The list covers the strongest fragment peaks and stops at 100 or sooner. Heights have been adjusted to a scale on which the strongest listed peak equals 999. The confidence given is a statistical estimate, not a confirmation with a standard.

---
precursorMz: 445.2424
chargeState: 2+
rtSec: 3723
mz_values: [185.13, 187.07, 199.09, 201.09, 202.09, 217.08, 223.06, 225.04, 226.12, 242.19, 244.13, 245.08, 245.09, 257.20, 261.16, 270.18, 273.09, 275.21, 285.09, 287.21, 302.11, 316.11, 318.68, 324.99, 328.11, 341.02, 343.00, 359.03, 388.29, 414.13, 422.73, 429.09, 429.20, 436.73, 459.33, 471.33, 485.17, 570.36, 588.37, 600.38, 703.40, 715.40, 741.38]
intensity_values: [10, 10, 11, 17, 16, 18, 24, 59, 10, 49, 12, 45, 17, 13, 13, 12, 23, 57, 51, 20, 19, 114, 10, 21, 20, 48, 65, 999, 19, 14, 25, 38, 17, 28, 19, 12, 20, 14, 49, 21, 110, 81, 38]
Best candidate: WDEALKK (fairly high, 90%)
PTMs: none; Theoretical neutral mass: 888.4705 Da; Error: -0.3 ppm; Protein: Vitamin B12-dependent ribonucleotide reductase (CT0578, Q8KEV4); Protein's organism: Chlorobaculum tepidum; Measured neutral mass: 888.470 Da; Cleavage: one end was not made by the enzyme
Peak annotations: 257.20 [y(2)-H2O], 275.21 [y(2)], 302.11 [b(2)], 388.29 [y(3)], 436.73 [prec-NH3++], 459.33 [y(4)], 570.36 [y(5)-H2O], 588.37 [y(5)], 703.40 [y(6)]

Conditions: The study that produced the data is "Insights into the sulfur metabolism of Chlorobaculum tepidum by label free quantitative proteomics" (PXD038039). Source species: Chlorobaculum tepidum TLS. Label-free proteomics of the green sulfur bacterium Chlorobaculum tepidum at different metabolic states: sulfur production (10 h), start (20 h) and end (40 h) of sulfur consumption after incubation. Whole cell lysates and purified extracellular sulfur globules were analysed. Sample details: material: whole cell lysate; time: 20 hours post incubation. The enzyme used for digestion was trypsin. Fragmentation: HCD.